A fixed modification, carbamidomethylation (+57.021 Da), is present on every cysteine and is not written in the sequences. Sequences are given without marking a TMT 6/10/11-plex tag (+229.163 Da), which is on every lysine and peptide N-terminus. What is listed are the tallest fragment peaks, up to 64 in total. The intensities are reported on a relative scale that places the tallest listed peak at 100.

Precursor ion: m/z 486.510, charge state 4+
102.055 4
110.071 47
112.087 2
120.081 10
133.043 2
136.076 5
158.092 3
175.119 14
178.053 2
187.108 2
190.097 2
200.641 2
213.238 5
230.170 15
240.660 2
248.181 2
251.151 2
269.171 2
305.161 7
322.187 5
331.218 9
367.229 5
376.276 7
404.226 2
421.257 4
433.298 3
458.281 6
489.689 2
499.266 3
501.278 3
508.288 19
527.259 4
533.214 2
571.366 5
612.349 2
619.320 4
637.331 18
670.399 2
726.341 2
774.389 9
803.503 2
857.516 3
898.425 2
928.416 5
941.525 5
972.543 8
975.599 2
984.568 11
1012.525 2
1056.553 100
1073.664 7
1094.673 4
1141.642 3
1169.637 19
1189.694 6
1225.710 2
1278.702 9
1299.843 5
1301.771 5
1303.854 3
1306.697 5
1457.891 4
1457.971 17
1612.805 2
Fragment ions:
- y1, 175.12
- y2, 322.19
- y3, 421.26
- y4, 508.29
- y5, 637.33
- y6, 774.39
- y13, 1612.81
- b1, 331.22
- b4, 670.40
- b6, 941.53
- b7, 1056.55
- b8, 1169.64
- b9, 1306.70
- y1-NH3, 158.09
- y2-NH3, 305.16
- y3-NH3, 404.23
- y5-H2O, 619.32
- a8, 1141.64
- a9, 1278.70
- int. SV, 187.11
- int. LH, 251.15
- int. PLERDD, 726.34
- imm E, 102.06
- imm H, 110.07
- imm R-NH3, 112.09
- imm F, 120.08
- intact tag, 230.17
Best hit: TPLERDDLHESVFR
Probability: 99%
Not ruled out: none close
Modified residues: only the fixed ones | Calculated monoisotopic mass: 1942.0111 Da | Intensity explained: 68% | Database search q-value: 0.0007 | Source protein: Dystonin (DST, Q03001) | Protein's organism: Homo sapiens | Measured neutral mass: 1942.011 Da | Residues the ladder does not order: P2-E4, R5-D6

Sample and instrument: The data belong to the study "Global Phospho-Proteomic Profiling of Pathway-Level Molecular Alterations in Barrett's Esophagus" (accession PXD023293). The sample originates from Homo sapiens. Sample details: material: esophageal biopsy; multiplexed: Barrett's esophagus, paired adjacent normal and non-Barrett's control biopsies. Cleavage enzyme: trypsin. Tandem mass spectra were obtained on Q Exactive HF-X. The peak lists were processed by MaxQuant, which moves fragments of known charge to their 1+ m/z.